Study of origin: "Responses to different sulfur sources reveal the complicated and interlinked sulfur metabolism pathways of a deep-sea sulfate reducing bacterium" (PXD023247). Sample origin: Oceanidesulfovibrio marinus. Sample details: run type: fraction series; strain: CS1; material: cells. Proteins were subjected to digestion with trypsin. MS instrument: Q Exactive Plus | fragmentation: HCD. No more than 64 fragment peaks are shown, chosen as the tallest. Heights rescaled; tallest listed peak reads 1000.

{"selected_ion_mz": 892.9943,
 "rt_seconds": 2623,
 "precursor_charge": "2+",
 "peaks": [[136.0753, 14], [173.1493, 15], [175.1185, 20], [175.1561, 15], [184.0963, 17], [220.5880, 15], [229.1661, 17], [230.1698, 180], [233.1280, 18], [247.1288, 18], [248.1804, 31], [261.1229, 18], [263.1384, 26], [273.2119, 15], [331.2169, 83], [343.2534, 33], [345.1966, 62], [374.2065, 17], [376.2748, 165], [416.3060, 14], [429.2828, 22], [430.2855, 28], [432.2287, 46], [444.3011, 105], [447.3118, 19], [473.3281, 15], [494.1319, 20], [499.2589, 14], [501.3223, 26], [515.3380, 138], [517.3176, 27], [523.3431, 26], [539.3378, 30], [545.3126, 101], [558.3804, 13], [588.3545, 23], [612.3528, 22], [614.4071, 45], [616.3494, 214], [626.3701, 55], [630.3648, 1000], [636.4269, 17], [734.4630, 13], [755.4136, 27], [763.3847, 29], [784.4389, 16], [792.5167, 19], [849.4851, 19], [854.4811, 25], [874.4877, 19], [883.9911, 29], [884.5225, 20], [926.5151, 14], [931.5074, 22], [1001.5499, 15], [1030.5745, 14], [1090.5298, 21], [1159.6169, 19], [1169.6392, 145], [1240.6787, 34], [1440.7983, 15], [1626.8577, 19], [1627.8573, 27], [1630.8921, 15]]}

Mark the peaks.
376.2748: y1 +K[TMT6plex], 539.3378: y2 +Y, 626.3701: y3 +S, 755.4136: y4 +E, 854.4811: y5 +V, 1001.5499: y6 +F, 1169.6392: y8 +PA, 1240.6787: y9 +A, 1440.7983: y11 +SL, 345.1966: b1 +[TMT6plex]-D, 432.2287: b2 +S, 545.3126: b3 +L, 616.3494: b4 +A, 784.4389: b6 +PA, 931.5074: b7 +F, 1030.5745: b8 +V, 1159.6169: b9 +E, 517.3176: a3, 588.3545: a4, 883.9911: precursor-H2O^2, 136.0753: immonium Y, 230.1698: intact tag

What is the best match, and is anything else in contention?
[TMT6plex]-DSLAPAFVESYK[TMT6plex]
How sure: firm

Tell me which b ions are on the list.
b1, b2, b3, b4, b6, b7, b8 and b9.